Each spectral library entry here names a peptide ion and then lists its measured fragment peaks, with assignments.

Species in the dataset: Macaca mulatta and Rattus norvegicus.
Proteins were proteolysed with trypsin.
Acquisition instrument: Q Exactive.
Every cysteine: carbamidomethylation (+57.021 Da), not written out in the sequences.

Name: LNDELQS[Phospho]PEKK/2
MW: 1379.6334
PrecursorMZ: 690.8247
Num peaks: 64
97.493 12
129.102 58 y1-18
130.086 30 y1-17
136.062 12
136.075 17
141.102 5
147.112 49 y1
175.118 7
182.081 5
183.112 34
200.138 13 a2
211.106 28 b2-17
228.134 48 b2
230.077 23 internal ND
245.076 19 internal DE
246.181 8
275.207 32 y2
326.134 11 b3-17
343.160 44 b3
355.196 14 internal PEK
358.159 8 internal DEL
359.118 20 internal NDE
409.169 12
424.220 5
427.179 17
437.165 11
444.209 9 a4
454.191 11 b4-18
455.177 17 b4-17
461.751 8
472.203 38 b4
483.291 5 y4-18
501.302 65 y4
528.268 15 y9-98^2
533.290 5
557.287 10
568.264 5 b5-17
570.325 34 y5-98
576.778 13
577.268 5
585.291 44 b5
632.834 8
633.323 20
641.317 11
641.833 100 p-98^2
651.310 8
668.299 19 y5
680.369 23
681.356 41
698.381 26 y6-98
778.345 8 y6-18
779.337 13 y6-17
811.464 46 y7-98
909.440 19 y7
922.490 9
940.507 25 y8-98
1020.470 8 y8-18
1038.494 12 y8
1055.533 57 y9-98
1136.531 9
1153.505 24 y9
1169.586 18 y10-98
1170.564 10
1180.534 8
P(correct): 99%

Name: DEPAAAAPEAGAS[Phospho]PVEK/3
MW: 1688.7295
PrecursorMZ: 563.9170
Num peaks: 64
129.102 31 y1-18
130.086 7 y1-17
136.062 20
136.076 5
141.102 20 internal PA-28
143.081 5 internal AA
147.113 6 y1
167.082 5
169.097 43 internal PA
175.120 4
181.060 31
197.128 5 internal PV
199.071 7
199.108 27 internal EP-28
214.118 5 internal AAA
217.082 94 a2
227.102 46 internal EP
240.134 77 internal PAA
245.076 39 b2
252.133 4
258.145 14 y2-18
266.149 6
276.156 18 y2
283.176 18
298.140 14 internal EPA
311.171 83 internal PAAA
342.128 5 b3
354.212 25
380.192 11
382.208 100 internal PAAAA
382.254 5
395.198 4
413.166 6 b4
454.266 5 y4-18
462.243 5
465.249 7
472.214 4
472.276 73 y4
483.747 11 y10-98^2
495.218 6
497.237 5
503.288 4
532.735 14 y10^2
541.297 19 y5-98
555.239 19 b6
594.286 13
604.302 25
608.302 25
612.334 25 y6-98
626.275 22 b7
639.272 6 y5
669.356 64 y7-98
691.338 5
710.315 6 y6
740.393 81 y8-98
767.327 33 y7
838.367 31 y8
839.381 12
851.426 12
869.438 18 y9-98
949.409 14 y9-18
966.490 44 y10-98
1037.533 11 y11-98
1064.461 18 y10
P(correct): 99%

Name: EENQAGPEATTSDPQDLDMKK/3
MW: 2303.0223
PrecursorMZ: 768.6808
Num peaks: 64
169.096 8
195.076 12
213.086 17 internal DP
226.081 14
226.117 6 internal PQ
227.102 16 internal PE
231.097 20 a2
240.134 14
241.081 31 b2-18
243.108 21 internal NQ
259.092 17 b2
275.207 7 y2
284.122 15 internal GPE
298.139 21 internal PEA
314.142 7
337.113 11
341.144 6 internal DPQ
342.129 48
355.123 26 b3-18
355.161 10 internal AGPE
360.138 11
372.150 23 internal ENQ
373.135 6 b3
381.175 7
406.248 18 y3
413.166 35
431.176 7
438.196 8
444.245 10
454.225 6 internal PQDL
466.152 14
479.254 6
483.181 23 b4-18
487.751 15 y8^2
492.169 7
521.278 13 y4
545.795 8
554.221 13 b5-18
569.251 12 internal PQDLD
572.228 8 b5
612.333 21
634.355 17 y5
684.280 8
702.296 7
704.861 30
749.386 10 y6
759.315 9
828.393 8
830.366 7
838.397 11 y15^2
851.461 46
858.438 21
866.910 12 y16^2
902.416 10 y17^2
922.504 6
974.496 100 y8
1000.516 6
1089.519 14 y9
1090.584 72
1176.554 27 y10
1277.599 25 y11
1311.663 14
1378.644 23 y12
1449.681 10 y13
P(correct): 99%

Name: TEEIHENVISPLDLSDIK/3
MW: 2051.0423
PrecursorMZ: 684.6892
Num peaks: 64
147.112 17 y1
168.980 12
173.128 4 internal IS-28
175.118 9
183.149 12 internal PL-28
185.091 9 internal SP
195.112 4
201.123 5 internal IS
203.101 11 a2
211.143 9 internal PL
213.086 4 b2-18
229.117 4 internal LD
231.097 14 b2
249.051 4
260.196 27 y2
265.028 11
272.171 20
298.175 4 internal ISP
305.194 4
317.703 8
325.048 11
326.169 17 internal PLD
341.026 100
359.029 10
373.234 4
373.736 11
385.053 5
386.243 11
413.200 5 internal SPLD
427.187 12 b7^2
431.177 9 internal DLSD
450.755 14 y8^2
462.722 11
462.787 4
504.820 4
526.287 4 internal PLDLS
575.338 12 y5
589.875 10
610.281 5 b5
632.401 23
641.310 16 internal PLDLSD
641.404 10
667.086 4
667.414 24
674.924 97
690.364 28 y6
728.344 15
739.318 8 b6
800.388 12
803.447 20 y7
842.949 4
853.363 44 b7
900.499 52 y8
924.440 12 a8
927.477 5
934.417 4 b8-18
952.430 61 b8
956.488 5
987.531 60 y9
1014.489 14
1065.518 4 b9
1100.615 12 y10
1134.542 10 b10-18
1155.573 5
P(correct): 99%

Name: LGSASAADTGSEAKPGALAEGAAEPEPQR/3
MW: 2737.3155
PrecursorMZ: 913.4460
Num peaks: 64
200.138 10 internal AK
226.118 8 internal PQ
240.133 16 b3-18
243.133 6
251.149 6
258.144 14 b3
275.170 15
283.175 7 internal KPG
299.134 4
311.169 15 b4-18
329.181 7 b4
338.144 7
345.139 8 internal SAAD
356.154 9
380.190 13
398.203 9 b5-18
400.228 25 y3
424.219 6
427.192 6
446.189 7
461.251 5
469.240 8 b6-18
479.260 26
543.199 6
561.209 11
592.346 13
626.324 63 y5
632.250 6
673.318 6 b8
742.355 13
746.871 10 y15^2
755.363 15 y6
792.419 6
810.918 6 y16^2
811.420 8 y16^2 iso1
826.404 22 y7
897.437 6 y8
903.943 8
904.453 10
918.428 8
954.460 39 y9
982.979 10 y20^2
1033.491 20
1034.008 17
1083.507 19 y10
1091.017 17 y22^2
1104.513 9
1105.508 12
1126.541 24 y23^2
1154.542 22 y11
1162.061 10 y24^2
1162.557 16 y24^2 iso1
1205.577 14 y25^2
1215.544 7
1216.541 9
1232.567 12 y26-17^2
1233.573 17
1267.642 10
1268.629 7
1345.641 6
1346.650 16
1395.686 6 y14
1483.723 7
1492.734 100 y15
P(correct): 99%